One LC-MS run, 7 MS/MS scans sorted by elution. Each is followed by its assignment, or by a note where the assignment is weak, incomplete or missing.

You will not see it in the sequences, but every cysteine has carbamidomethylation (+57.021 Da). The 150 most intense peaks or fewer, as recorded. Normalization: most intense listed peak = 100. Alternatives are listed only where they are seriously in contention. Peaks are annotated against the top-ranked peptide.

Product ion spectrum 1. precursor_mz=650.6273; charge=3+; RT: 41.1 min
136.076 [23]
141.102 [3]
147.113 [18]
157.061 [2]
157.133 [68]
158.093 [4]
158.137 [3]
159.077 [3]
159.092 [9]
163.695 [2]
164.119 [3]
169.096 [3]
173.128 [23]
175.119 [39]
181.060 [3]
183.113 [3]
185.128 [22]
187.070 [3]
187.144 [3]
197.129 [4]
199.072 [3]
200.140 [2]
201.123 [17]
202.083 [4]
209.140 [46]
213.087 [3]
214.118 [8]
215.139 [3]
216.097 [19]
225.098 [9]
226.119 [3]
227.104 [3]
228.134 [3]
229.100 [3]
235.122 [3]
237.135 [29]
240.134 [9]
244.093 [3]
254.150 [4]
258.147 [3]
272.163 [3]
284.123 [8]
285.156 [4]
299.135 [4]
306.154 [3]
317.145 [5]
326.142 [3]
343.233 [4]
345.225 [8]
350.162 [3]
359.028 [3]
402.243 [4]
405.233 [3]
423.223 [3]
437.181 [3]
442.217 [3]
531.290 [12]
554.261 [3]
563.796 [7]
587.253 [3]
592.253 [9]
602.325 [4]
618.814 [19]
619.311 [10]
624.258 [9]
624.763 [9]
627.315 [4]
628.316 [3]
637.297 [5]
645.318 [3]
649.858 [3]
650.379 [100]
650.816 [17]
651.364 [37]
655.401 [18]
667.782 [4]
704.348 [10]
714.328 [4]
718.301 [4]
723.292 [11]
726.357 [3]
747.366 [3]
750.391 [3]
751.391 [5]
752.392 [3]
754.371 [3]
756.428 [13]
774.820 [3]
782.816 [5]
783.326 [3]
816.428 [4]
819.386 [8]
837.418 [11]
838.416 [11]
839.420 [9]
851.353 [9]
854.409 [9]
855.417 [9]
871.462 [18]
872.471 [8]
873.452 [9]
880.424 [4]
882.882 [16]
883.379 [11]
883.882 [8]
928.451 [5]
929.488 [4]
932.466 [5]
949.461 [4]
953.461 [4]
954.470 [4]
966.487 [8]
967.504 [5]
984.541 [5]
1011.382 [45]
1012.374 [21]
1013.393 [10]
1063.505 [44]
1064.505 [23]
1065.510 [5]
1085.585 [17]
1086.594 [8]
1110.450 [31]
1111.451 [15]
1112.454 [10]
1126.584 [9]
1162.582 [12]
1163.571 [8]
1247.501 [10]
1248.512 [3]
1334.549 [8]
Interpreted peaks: 175.119: y1 +R | 592.253: y4 +CQE | 723.292: y5 +M | 851.353: y6 +Q | 1011.382: y7 +C | 1110.450: y8 +V | 1247.501: y9 +H | 624.258: y9^2+ | 1334.549: y10 +S | 667.782: y10^2+ | 718.301: y11^2+ +T | 782.816: y12^2+ +E | 882.882: y14^2+ +SL | 185.128: b2 +AI | 272.163: b3 +S | 158.093: y1-NH3 | 254.150: b3-H2O | 157.133: a2 | 158.137: a2 iso1 | 624.763: y9^2+ iso1 | 883.379: y14^2+ iso1 | 883.882: y14^2+ iso2 | 1111.451: y8 iso1 | 1112.454: y8 iso2 | 1248.512: y9 iso1
Likeliest peptide: AISLETSHVCQMCQER at M+1, probability 0.99
Intensity explained: 28%
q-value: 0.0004
Protein match: Vacuolar protein sorting-associated protein 41 homolog (DPMN_060078, A0A9D4C4Y4)
Measured neutral mass: 1948.860 Da (M+1 peak)
Order not fixed by the main ion series: A1-I2, C13-E15

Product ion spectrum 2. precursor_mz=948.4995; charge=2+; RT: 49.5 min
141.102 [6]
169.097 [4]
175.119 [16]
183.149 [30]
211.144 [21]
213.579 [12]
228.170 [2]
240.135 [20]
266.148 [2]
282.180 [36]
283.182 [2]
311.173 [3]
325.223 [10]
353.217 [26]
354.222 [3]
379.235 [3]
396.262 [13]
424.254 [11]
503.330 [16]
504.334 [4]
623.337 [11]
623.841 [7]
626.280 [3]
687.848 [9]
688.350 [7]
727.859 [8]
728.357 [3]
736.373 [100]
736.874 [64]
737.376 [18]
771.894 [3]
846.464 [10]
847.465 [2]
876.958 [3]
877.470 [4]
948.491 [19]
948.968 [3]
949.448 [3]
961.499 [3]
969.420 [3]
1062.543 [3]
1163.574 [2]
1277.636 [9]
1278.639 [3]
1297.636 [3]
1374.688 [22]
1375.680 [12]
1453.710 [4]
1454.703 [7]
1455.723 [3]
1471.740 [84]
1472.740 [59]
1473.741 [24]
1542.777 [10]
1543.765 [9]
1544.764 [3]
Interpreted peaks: 175.119: y1 +R | 503.330: y4 +SIK | 846.464: y7 +VED | 961.499: y8 +D | 1062.543: y9 +T | 1374.688: y12 +PNT | 687.848: y12^2+ | 1471.740: y13 +P | 736.373: y13^2+ | 1542.777: y14 +A | 771.894: y14^2+ | 876.958: y16^2+ +PI | 240.135: b3 +AAP | 353.217: b4 +I | 424.254: b5 +A | 1277.636: b13 | 1454.703: y13-NH3 | 727.859: y13-NH3^2+ | 325.223: a4 | 396.262: a5 | 141.102: int(AP-CO) | 169.097: int(AP) | 183.149: int(PI-CO) | 211.144: int(PI) | 266.148: int(APP) | 282.180: int(API) | 379.235: int(PIAP) | 626.280: int(PPNTTD) | 283.182: int(API) iso1 | 354.222: b4 iso1 | 504.334: y4 iso1 | 688.350: y12^2+ iso1 | 728.357: y13-NH3^2+ iso1 | 736.874: y13^2+ iso1 | 737.376: y13^2+ iso2 | 847.465: y7 iso1 | 1278.639: b13 iso1 | 1375.680: y12 iso1 | 1472.740: y13 iso1 | 1473.741: y13 iso2
Likeliest peptide: AAPIAPPNTTDVEDSIKR at M+1, probability 0.99
Intensity explained: 88%
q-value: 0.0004
Protein match: Tropomodulin (DPMN_023044, A0A9D4LKB8)
Measured neutral mass: 1894.984 Da (M+1 peak)
Order not fixed by the main ion series: P7-T9, V12-E13, S15-K17

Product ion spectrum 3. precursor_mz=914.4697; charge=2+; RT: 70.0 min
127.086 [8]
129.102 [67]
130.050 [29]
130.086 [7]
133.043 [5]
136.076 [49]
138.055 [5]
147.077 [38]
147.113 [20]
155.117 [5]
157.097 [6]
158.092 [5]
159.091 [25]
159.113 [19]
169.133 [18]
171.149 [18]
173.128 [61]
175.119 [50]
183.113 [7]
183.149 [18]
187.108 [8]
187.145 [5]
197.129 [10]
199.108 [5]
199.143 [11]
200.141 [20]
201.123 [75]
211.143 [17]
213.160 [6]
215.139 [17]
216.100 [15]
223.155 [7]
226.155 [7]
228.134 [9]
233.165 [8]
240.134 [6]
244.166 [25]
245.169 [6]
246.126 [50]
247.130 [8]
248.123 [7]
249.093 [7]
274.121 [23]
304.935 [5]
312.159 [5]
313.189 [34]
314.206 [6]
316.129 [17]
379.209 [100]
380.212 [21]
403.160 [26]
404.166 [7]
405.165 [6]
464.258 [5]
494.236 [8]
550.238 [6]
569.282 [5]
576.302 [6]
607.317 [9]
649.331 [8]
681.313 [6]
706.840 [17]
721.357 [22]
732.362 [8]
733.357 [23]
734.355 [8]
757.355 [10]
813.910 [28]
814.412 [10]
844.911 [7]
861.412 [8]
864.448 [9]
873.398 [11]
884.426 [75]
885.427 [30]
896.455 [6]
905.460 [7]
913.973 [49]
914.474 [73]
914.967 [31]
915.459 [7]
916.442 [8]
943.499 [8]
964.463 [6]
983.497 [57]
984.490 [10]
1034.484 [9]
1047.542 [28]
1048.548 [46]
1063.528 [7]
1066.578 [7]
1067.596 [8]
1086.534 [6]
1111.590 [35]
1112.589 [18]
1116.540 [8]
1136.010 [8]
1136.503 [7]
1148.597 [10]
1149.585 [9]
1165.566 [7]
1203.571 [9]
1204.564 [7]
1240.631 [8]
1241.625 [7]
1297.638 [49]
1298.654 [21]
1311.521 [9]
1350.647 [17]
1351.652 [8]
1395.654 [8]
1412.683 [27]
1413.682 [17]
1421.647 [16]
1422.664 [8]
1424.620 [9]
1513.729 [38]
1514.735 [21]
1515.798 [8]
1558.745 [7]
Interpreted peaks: 175.119: y1 +R | 379.209: y3 +GF | 494.236: y4 +D | 607.317: y5 +L | 721.357: y6 +N | 884.426: y7 +Y | 983.497: y8 +V | 1111.590: y9 +K | 1240.631: y10 +E | 649.331: y11^2+ +G | 1412.683: y12 +D | 706.840: y12^2+ | 1513.729: y13 +T | 813.910: y14^2+ +L | 201.123: b2 +SL | 314.206: b3 +L | 158.092: y1-NH3 | 1395.654: y12-NH3 | 183.113: b2-H2O | 173.128: a2 | 905.460: parent-NH3^2+ | 913.973: parent^2+ | 187.145: int(LT-CO) | 197.129: int(LT-H2O) | 200.141: int(NL-CO) | 215.139: int(LT) | 228.134: int(NL) | 136.076: immonium Y | 380.212: y3 iso1 | 814.412: y14^2+ iso1 | 885.427: y7 iso1 | 914.474: parent^2+ iso1 | 1112.589: y9 iso1 | 1241.625: y10 iso1 | 1413.682: y12 iso1 | 1514.735: y13 iso1
Likeliest peptide: SLLTDGEKVYNLDGFR at M+1, probability 0.99
Intensity explained: 47%
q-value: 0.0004
Protein match: Uncharacterized protein (DPMN_097163, A0A9D4LA25)
Measured neutral mass: 1826.925 Da (M+1 peak)
Order not fixed by the main ion series: S1-L2, G14-F15

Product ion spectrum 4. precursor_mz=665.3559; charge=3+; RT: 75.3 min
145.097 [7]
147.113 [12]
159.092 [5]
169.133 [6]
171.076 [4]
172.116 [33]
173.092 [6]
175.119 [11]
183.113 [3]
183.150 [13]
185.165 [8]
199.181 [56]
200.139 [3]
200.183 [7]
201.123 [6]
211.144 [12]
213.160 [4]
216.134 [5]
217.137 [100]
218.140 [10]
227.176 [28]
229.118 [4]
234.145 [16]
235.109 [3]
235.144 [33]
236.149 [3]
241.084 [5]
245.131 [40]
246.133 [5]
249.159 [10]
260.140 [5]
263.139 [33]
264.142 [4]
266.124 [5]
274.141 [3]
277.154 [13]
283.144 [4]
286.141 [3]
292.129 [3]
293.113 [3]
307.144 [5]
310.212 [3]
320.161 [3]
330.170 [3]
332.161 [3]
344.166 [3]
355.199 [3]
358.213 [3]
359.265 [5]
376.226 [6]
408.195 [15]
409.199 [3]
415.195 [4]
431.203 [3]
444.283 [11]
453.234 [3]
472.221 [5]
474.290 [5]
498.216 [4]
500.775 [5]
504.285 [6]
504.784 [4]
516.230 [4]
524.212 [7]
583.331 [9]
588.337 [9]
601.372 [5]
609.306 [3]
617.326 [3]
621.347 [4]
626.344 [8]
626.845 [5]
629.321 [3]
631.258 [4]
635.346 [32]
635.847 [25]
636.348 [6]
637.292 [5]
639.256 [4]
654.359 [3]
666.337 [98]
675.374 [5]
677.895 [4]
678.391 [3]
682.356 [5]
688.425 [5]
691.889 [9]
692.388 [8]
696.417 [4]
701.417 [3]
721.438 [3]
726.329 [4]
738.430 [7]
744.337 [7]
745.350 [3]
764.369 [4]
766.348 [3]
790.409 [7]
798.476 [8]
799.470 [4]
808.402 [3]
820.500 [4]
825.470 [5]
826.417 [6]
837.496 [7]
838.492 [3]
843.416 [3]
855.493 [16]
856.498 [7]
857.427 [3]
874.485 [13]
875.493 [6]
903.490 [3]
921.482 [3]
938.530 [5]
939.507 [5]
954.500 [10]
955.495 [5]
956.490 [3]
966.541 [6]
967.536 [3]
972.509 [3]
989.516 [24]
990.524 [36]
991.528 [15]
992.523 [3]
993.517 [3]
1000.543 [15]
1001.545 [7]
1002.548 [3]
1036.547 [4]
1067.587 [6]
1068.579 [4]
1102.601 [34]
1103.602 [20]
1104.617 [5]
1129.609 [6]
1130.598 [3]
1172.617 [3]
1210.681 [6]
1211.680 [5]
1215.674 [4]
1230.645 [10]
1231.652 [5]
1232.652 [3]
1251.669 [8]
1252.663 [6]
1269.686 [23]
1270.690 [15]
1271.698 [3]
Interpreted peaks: 147.113: y1 +K | 675.374: y8 | 790.409: y9 +D | 903.490: y10 +L | 1000.543: y11 +P | 500.775: y11^2+ | 1210.681: y13 +PL | 173.092: b2 +TA | 274.141: b3 +T | 764.369: b7-H2O | 145.097: a2 | 1001.545: y11 iso1 | 1002.548: y11 iso2 | 1211.680: y13 iso1
Likeliest peptide: TATDFVFPLPLDGGAAGSKK at M+2, probability 0.85
Intensity explained: 6%
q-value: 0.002
Protein match: Maestro heat-like repeat-containing protein family member 1 (DPMN_177843, A0A9D4IM11)
Measured neutral mass: 1993.046 Da (M+2 peak)
Order not fixed by the main ion series: T1-A2, D4-F7, P8-L9, G13-K19

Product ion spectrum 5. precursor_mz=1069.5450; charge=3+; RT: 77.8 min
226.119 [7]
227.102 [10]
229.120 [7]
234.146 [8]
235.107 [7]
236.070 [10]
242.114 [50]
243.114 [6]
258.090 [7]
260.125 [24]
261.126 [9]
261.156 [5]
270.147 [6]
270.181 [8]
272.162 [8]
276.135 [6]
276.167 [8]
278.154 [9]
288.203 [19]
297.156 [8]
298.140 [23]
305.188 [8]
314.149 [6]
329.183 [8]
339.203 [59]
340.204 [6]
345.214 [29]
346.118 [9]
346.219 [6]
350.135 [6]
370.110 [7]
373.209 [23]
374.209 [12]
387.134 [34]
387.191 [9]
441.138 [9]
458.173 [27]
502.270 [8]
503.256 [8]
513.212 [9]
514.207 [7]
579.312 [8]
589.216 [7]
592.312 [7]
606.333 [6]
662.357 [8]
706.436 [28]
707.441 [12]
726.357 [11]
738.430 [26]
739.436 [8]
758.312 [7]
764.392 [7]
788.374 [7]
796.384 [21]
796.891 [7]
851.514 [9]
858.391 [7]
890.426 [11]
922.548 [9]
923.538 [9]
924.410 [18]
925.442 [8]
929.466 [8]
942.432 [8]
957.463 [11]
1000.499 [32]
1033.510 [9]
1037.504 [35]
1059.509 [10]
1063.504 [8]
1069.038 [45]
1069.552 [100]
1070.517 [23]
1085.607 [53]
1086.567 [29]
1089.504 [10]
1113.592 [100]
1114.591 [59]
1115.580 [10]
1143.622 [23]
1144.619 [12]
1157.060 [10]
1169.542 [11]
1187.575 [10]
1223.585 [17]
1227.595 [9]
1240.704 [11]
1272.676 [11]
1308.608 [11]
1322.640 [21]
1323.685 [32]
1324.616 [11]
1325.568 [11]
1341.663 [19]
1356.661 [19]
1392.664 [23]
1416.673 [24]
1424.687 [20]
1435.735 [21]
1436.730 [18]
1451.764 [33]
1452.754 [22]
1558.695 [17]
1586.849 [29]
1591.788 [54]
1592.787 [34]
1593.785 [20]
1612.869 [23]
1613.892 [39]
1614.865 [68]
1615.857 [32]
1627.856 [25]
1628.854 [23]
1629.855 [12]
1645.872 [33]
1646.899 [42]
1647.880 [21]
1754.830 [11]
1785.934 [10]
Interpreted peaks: 234.146: y2 +SK | 764.392: y7 | 924.410: y8 +C | 1037.504: y9 +L | 1322.640: y12 +GEV | 1591.788: y15 +PAT | 796.384: y15^2+ | 1754.830: y16 +Y | 1000.499: b9 | 1113.592: b10 +I | 662.357: b12^2+ +PL | 1451.764: b13 +Q | 1614.865: b14 +Y | 1586.849: a14 | 339.203: int(QIP) | 340.204: int(QIP) iso1 | 796.891: y15^2+ iso1 | 1114.591: b10 iso1 | 1592.787: y15 iso1 | 1593.785: y15 iso2 | 1615.857: b14 iso1
Likeliest peptide: IALDTSRDQIPLQYPATGEVLCSMQLASK at M+1, probability 0.90
Intensity explained: 30%
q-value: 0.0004
Protein match: Aldehyde dehydrogenase domain-containing protein (DPMN_107742, A0A9D4QK56)
Measured neutral mass: 3205.613 Da (M+1 peak)
Order not fixed by the main ion series: I1-Q9, P11-L12, P15-T17, G18-V20, S23-A27, S28-K29

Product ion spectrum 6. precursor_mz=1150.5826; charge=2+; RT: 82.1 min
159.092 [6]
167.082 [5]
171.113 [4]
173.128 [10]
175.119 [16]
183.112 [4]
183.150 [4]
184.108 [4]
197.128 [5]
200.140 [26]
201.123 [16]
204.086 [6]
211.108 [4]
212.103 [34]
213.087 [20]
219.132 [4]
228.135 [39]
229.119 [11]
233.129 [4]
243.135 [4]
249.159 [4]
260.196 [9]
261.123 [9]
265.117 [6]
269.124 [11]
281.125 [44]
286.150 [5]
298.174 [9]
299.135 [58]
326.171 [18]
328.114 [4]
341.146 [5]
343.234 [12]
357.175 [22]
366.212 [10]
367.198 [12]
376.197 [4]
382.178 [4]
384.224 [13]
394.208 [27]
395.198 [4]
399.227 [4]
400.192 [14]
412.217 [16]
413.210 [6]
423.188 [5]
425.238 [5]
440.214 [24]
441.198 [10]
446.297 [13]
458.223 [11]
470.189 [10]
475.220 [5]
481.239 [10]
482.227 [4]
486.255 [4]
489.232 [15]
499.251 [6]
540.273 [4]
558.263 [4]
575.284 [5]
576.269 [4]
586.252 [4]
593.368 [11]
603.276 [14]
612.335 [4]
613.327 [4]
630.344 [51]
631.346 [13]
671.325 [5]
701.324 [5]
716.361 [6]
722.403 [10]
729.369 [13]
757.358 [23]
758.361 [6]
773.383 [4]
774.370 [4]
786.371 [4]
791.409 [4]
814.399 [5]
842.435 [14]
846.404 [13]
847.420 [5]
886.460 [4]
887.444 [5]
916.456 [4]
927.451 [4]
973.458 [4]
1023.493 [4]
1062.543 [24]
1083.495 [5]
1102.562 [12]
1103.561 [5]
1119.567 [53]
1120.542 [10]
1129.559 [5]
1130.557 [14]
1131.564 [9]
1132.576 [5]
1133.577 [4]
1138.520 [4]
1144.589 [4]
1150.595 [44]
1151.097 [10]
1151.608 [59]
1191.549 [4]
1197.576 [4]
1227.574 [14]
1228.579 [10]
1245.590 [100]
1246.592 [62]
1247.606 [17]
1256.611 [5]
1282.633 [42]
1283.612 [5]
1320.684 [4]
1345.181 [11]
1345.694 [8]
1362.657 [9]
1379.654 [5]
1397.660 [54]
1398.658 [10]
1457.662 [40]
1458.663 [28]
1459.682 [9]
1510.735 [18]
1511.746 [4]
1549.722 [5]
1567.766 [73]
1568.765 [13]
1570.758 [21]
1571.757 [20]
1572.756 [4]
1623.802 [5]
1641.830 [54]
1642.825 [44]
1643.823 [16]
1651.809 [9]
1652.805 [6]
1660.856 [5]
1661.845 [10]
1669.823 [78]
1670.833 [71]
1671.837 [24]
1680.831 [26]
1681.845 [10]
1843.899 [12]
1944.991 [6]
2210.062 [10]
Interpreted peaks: 219.132: y2 +SI | 630.344: y6 | 286.150: b2 +ER | 400.192: b3 +N | 757.358: b6 +PPY | 1130.557: b9 +PYL | 1245.590: b10 +D | 1457.662: b12 +PD | 1570.758: b13 +I | 1669.823: b14 +V | 201.123: y2-H2O | 612.335: y6-H2O | 269.124: b2-NH3 | 382.178: b3-H2O | 1227.574: b10-H2O | 1651.809: b14-H2O | 729.369: a6 | 1102.562: a9 | 1641.830: a14 | 281.125: int(PNS-H2O) | 299.135: int(PNS) | 326.171: int(LDP) | 328.114: int(DPD) | 412.217: int(PNSI) | 425.238: int(PDIV) | 441.198: int(LDPD) | 489.232: int(PYLD) | 499.251: int(PNSIS) | 631.346: y6 iso1 | 758.361: b6 iso1 | 1103.561: a9 iso1 | 1131.564: b9 iso1 | 1132.576: b9 iso2 | 1133.577: b9 iso3 | 1228.579: b10-H2O iso1 | 1246.592: b10 iso1 | 1247.606: b10 iso2 | 1458.663: b12 iso1 | 1571.757: b13 iso1 | 1572.756: b13 iso2 | 1642.825: a14 iso1 | 1643.823: a14 iso2 | 1652.805: b14-H2O iso1 | 1670.833: b14 iso1 | 1671.837: b14 iso2
Likeliest peptide: ERNPPYPYLDPDIVPNSISI at M+1, probability 0.90
Intensity explained: 46%
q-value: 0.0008
Protein match: Uncharacterized protein (DPMN_159604, A0A9D4IQV8)
Measured neutral mass: 2299.151 Da (M+1 peak)
Order not fixed by the main ion series: E1-R2, P4-Y6, P7-L9, P11-D12, P15-I18, S19-I20

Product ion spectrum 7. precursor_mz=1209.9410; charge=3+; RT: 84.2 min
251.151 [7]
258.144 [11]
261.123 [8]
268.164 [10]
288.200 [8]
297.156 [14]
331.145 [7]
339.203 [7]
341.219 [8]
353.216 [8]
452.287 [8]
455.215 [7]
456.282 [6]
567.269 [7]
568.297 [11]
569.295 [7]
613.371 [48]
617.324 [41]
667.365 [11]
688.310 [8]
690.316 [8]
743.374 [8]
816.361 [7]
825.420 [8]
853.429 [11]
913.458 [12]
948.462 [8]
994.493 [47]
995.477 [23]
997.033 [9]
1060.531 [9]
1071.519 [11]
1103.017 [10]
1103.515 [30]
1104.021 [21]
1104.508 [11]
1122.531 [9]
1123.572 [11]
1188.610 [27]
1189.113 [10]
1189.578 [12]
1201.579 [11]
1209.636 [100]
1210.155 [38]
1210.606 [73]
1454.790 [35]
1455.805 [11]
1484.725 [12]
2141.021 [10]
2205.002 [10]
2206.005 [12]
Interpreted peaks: 288.200: y2 +LR | 913.458: y8 | 1060.531: y9 +F | 1189.578: y10 +E | 2205.002: y21 | 1103.017: y21^2+ | 456.282: b5 | 2141.021: y21-CH4SO | 268.164: b3-H2O | 1103.515: y21^2+ iso1 | 1104.021: y21^2+ iso2 | 2206.005: y21 iso1
Likeliest peptide: VVSIGIPVEELVADPMGPGGAM(+15.99)TSLEFCGGTHLLR at M+2, probability 0.35; alternatively VVSIGIPVEELVADPM(+15.99)GPGGAMTSLEFCGGTHLLR at M+2, probability 0.20
These differ only in where the modification sits.
Measured neutral mass: 3626.801 Da (M+2 peak)

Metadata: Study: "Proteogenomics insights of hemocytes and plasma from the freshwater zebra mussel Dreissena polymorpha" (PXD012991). Species: Dreissena polymorpha. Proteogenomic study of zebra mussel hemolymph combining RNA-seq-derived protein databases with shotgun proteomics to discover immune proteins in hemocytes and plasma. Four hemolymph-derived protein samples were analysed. Proteins were subjected to digestion with trypsin. Spectra were acquired on Q Exactive.